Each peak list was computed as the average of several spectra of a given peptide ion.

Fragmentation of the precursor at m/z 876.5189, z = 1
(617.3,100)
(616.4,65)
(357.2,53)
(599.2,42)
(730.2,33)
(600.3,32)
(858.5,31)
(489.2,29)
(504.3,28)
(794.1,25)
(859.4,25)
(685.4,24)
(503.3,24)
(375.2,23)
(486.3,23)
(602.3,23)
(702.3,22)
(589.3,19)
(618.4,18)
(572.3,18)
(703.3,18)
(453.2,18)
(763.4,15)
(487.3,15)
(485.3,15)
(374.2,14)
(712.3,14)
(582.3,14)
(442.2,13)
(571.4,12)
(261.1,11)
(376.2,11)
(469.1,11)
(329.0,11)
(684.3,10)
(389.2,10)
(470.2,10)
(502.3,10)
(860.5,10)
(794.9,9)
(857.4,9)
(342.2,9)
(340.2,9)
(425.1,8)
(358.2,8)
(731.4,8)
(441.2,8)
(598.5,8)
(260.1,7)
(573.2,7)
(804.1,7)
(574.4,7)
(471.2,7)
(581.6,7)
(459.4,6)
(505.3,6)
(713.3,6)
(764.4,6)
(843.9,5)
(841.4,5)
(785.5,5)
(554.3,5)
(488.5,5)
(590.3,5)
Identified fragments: 375.2 = y(3) | 503.3 = y(4) | 616.4 = y(5) | 763.4 = y(6) | 261.1 = b(2) | 374.2 = b(3) | 502.3 = b(4) | 617.3 = b(5) | 599.2 = b(5)-H2O | 712.3 = b(6)-H2O | 589.3 = a(5) | 357.2 = y(3)-H2O or b(3)-NH3 | 858.5 = prec-H2O | 618.4 = b(5) iso1 | 713.3 = b(6)-H2O iso1 | 764.4 = y(6) iso1
Ranking:
#1 IFLQDIK (98%)
Chemical formula: C42H69N9O11
Calculated monoisotopic mass: 875.5117 Da
Matched intensity: 42%
Cleavages seen: 5 of 6
Protein's organism: Rattus norvegicus

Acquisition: Species sampled: Rattus norvegicus. MS2 fragmentation method: CID. MS2 resolution: low (0.5 m/z tolerance).